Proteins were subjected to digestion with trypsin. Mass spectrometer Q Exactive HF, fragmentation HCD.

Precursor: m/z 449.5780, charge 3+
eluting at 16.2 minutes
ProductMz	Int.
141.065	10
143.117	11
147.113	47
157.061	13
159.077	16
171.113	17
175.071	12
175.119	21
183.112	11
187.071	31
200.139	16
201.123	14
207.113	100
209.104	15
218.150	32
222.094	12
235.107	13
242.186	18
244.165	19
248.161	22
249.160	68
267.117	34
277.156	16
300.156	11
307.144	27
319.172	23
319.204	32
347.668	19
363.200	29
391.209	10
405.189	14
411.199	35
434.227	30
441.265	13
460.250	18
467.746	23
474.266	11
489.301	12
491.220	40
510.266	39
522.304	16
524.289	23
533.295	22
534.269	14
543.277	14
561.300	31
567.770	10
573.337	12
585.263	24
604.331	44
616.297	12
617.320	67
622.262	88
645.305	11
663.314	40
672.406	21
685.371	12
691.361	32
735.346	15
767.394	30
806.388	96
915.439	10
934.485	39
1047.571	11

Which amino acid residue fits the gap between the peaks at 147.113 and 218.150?
The peaks are 71.037 apart, matching alanine (A) with residue mass 71.037.

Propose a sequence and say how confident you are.
IGELKDSAVDTAK (high)

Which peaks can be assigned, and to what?
147.11 is y1 | 218.15 is y2 | 434.23 is y4 | 533.30 is y5 | 604.33 is y6 | 691.36 is y7 | 806.39 is y8 | 934.49 is y9 | 467.75 is y9 2+ | 1047.57 is y10 | 524.29 is y10 2+ | 617.32 is y12 2+ | 171.11 is b2 | 300.16 is b3 | 200.14 is y2-H2O | 201.12 is y2-NH3 | 209.10 is y4-NH3 2+ | 363.20 is b7-H2O 2+ | 143.12 is a2

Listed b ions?
b2 and b3.